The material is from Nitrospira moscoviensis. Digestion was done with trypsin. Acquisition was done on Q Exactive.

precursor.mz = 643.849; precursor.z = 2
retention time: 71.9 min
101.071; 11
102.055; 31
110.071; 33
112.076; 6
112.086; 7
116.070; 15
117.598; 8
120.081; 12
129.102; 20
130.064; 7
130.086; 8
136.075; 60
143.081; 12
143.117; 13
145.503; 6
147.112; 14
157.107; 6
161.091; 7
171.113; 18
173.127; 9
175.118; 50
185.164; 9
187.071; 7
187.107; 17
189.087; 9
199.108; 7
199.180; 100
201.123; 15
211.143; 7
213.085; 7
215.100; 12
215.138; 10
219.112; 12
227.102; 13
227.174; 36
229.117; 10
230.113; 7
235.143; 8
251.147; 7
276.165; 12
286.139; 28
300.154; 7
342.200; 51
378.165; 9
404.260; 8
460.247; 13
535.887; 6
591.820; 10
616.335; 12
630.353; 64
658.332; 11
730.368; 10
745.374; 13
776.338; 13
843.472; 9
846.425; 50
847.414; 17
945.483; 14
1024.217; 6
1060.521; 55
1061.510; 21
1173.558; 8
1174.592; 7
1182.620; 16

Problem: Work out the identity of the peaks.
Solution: {"y1": 175.118, "y4": 460.247, "y6": 630.353, "y7": 745.374, "y8": 846.425, "y9": 945.483, "y10": 1060.521, "b2": 227.174, "b3": 342.200, "y1-H2O": 157.107, "a2": 199.180, "internal-DGL": 286.139, "imm(R-NH3)": 112.086}

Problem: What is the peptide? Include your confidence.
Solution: ILDVTDGLGLDR
Certainty: near certain, 99%
Alternatives: -

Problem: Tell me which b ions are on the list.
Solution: b2 and b3.

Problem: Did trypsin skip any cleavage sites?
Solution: The peptide contains none.

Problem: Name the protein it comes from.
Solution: Uncharacterized protein (NITMOv2_1697, A0A0K2GBY0), residues 18 to 29.

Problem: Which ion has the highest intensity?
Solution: That peak, m/z 199.180, is a2: the first 2 residues (IL), charge 1+, minus CO.